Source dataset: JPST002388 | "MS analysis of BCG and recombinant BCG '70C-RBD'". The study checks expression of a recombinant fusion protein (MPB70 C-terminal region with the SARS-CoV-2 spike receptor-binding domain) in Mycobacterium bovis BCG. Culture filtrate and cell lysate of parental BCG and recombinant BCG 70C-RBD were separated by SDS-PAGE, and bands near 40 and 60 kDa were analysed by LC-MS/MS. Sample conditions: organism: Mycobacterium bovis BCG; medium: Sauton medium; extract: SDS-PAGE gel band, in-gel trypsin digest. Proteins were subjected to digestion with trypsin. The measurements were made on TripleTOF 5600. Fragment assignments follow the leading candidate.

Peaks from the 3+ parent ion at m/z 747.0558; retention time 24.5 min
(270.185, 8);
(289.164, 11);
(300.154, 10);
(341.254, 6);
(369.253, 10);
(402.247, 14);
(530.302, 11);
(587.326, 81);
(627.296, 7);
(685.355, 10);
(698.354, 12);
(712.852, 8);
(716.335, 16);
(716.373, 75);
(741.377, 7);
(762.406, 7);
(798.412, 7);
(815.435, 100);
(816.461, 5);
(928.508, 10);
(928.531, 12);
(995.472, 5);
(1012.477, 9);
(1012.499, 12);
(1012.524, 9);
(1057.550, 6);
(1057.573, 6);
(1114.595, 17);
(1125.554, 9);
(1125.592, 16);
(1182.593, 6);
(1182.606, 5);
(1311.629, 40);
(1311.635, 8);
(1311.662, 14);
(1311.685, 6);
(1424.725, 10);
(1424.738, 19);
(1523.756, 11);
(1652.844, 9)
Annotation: {"y2": 289.164, "y3": 402.247, "y4": 530.302, "y5": 587.326, "y6": 716.373, "y7": 815.435, "y8": 928.531, "y9": 1057.573, "y10": 1114.595, "b3": 270.185, "b4": 369.253, "b7": 685.355, "b10": 1012.499, "b11": 1125.592, "b12": 1182.606, "b13": 1311.635, "b14": 1424.725, "b16": 1652.844, "y6-H2O": 698.354, "y7-NH3": 798.412, "b10-NH3": 995.472, "a4": 341.254, "precursor-NH3^3": 741.377}
Peptide: VGIVSNDPTELGEIVEGQLNR
Posterior probability: 0.99
Mass error: -1.6 ppm; Intensity explained: 70%; Bonds covered: 13 of 20; Observed mass: 2238.146 Da; Order taken from the database: V1-I3, S5-D7, P8-E10, N20-R21